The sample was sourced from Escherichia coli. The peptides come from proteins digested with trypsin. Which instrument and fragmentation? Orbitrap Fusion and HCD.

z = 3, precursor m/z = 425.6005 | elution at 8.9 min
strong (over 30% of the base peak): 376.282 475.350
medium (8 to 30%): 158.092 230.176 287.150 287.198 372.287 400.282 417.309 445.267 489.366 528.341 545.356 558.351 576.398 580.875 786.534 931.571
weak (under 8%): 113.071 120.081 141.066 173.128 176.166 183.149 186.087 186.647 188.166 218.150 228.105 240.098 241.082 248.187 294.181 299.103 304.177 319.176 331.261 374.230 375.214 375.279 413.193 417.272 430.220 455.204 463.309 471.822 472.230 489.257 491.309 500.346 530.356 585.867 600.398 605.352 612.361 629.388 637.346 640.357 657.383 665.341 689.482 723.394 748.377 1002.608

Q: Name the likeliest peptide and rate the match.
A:
* NAFRPLTVK[+229.1629] (very strong)

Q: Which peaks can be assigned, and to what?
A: {"y1+": 376.282, "y2+": 475.350, "y3+": 576.398, "y4+": 689.482, "y5+": 786.534, "y6++": 471.822, "y7++": 545.356, "y8++": 580.875, "b2+": 186.087, "b4+": 489.257, "y6-NH3++": 463.309, "b4-NH3+": 472.230, "a2+": 158.092, "FR internal": 304.177, "AFR internal": 375.214, "imm. F": 120.081}

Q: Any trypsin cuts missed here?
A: Missed cleavages: none.

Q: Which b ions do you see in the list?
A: b2 and b4.

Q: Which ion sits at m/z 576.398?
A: The identity of the m/z 576.398 peak is y3+: the last 3 residues (TVK), charge 1+.